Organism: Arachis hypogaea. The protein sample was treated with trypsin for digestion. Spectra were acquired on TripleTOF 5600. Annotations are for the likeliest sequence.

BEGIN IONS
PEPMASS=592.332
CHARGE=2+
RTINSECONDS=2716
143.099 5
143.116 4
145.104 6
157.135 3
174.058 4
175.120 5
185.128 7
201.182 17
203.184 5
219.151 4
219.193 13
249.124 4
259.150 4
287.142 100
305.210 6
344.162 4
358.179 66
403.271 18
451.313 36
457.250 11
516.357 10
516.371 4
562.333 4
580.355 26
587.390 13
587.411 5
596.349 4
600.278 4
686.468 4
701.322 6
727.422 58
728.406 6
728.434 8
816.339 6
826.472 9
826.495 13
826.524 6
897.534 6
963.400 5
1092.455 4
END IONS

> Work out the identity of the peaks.
y1 +K[iTRAQ8plex] = 451.313 | y2 +E = 580.355 | y3 +F = 727.422 | y4 +V = 826.495 | y5 +A = 897.534 | b1 +[Acetyl]-M = 174.058 | b2 +L = 287.142 | b3 +A = 358.179 | b4 +V = 457.250 | a2 = 259.150 | internal-LA-CO = 157.135 | internal-LA = 185.128 | intact tag = 305.210

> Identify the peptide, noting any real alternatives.
1) [Acetyl]-MLAVFEK[iTRAQ8plex], secure, 99%

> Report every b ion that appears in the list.
b1, b2, b3 and b4.

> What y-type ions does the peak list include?
y1, y2, y3, y4 and y5.